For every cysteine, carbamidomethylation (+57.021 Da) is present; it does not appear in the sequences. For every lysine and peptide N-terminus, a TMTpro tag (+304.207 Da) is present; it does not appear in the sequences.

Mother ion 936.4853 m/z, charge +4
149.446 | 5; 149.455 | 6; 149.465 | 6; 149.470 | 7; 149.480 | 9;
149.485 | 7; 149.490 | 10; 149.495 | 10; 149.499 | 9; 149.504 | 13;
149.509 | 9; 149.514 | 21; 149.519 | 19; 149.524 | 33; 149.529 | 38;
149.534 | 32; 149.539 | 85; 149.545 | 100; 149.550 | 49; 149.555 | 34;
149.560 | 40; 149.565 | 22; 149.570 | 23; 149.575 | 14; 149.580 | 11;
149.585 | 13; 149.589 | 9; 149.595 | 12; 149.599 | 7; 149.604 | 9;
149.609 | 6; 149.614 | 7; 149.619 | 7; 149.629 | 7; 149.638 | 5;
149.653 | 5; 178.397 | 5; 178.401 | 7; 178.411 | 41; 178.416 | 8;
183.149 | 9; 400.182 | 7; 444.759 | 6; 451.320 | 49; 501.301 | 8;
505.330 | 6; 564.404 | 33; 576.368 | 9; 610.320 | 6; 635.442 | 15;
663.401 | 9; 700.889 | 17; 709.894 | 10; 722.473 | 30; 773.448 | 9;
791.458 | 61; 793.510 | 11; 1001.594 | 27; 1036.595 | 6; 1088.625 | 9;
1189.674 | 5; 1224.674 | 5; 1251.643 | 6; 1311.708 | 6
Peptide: TVASQPISTQTLVEGENDEQSSTDQASAIK (99%)
Mods: only the fixed ones | Chemical formula: C144[13C]14H262N38[15N]4O61 | Error: +2.1 ppm | Intensity explained: 26% | Bond coverage: 15 of 29 | Source protein: E3 ubiquitin-protein ligase UBR4 (UBR4, Q5T4S7) | Residues: 205-234 | Species: Homo sapiens
Peaks accounted for: {"b5+": 791.458, "y1+": 451.320, "y2+": 564.404, "y4+": 722.473, "b7+": 1001.594, "y3+": 635.442, "y5+": 793.510, "b8+": 1088.625, "b4+": 663.401, "b5-H2O+": 773.448, "b3+": 576.368, "y10+": 1311.708, "b2+": 505.330, "y7+": 1036.595, "y9+": 1224.674, "b9+": 1189.674}

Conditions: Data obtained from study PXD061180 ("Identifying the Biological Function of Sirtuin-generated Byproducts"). In terms of species, the sample is from Homo sapiens. HCT116 NP-40 lysates treated 30 min with 1 mM metabolite or water, heated 48-58 °C, soluble fraction pooled, SP3 trypsin/LysC digestion, TMTpro labelling, basic RP fractionation (12 fractions), nanoLC-MS/MS on Orbitrap Fusion Lumos, HCD MS2. Conditions of this sample: strain: HCT116; material: cell lysate; extract: soluble fraction after 48-58 °C heat gradient; multiplexed treatments: water control, O-acetyl-ADP-ribose, ADP-ribose, nicotinamide, NAD, AMP (1 mM each). Enzymatic digestion was performed using trypsin. Instrument: Orbitrap Fusion Lumos, HCD.